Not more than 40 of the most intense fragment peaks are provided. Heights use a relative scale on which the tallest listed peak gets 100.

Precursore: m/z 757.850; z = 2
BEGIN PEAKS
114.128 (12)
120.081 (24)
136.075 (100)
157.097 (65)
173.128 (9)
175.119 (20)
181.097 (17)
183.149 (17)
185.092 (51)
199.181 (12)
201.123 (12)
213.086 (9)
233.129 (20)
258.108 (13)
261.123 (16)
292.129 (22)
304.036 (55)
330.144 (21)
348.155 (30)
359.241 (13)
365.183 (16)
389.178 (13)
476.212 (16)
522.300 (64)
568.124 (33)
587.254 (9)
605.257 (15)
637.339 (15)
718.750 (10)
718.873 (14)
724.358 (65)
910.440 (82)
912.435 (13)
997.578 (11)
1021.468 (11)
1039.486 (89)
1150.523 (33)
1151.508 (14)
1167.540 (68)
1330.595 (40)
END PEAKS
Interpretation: SPYQEWSDYLAR
Assignment confidence: almost certain
Modified residues: none; Chemical formula: C69H95N17O22; Matched intensity: 76%; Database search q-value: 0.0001; Order not shown by the fragments: S1-P2, L10-A11
Ions assigned:
mz,ion
136.075,imm Y
157.097,a2
175.119,y1
185.092,b2
233.129,internal PY-CO
258.108,internal QE
261.123,internal PY
292.129,internal YQ
330.144,b3-H2O
348.155,b3
359.241,y3
389.178,internal PYQ
476.212,b4
522.300,y4
587.254,b5-H2O
605.257,b5
637.339,y5
724.358,y6
910.440,y7
1021.468,y8-H2O
1039.486,y8
1150.523,y9-NH3
1167.540,y9
1330.595,y10

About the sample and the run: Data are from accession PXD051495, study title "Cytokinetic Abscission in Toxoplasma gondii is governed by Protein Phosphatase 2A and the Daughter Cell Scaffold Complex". Origin (species): Toxoplasma gondii. The study characterizes a predicted protein phosphatase 2A complex (PP2A-2) and Daughter Cell Scaffold proteins needed for cytokinetic abscission in Toxoplasma gondii tachyzoites. Co-immunoprecipitation of epitope-tagged PP2A-A2 (myc) and PP2A-C2 (Ty) from conditional knockdown strains, with the parental DiCre strain as control, was analysed by mass spectrometry to find interacting partners, in one biological replicate; the soluble input fraction was also analysed. The protease used was trypsin. The instrument in this experiment was Q Exactive HF.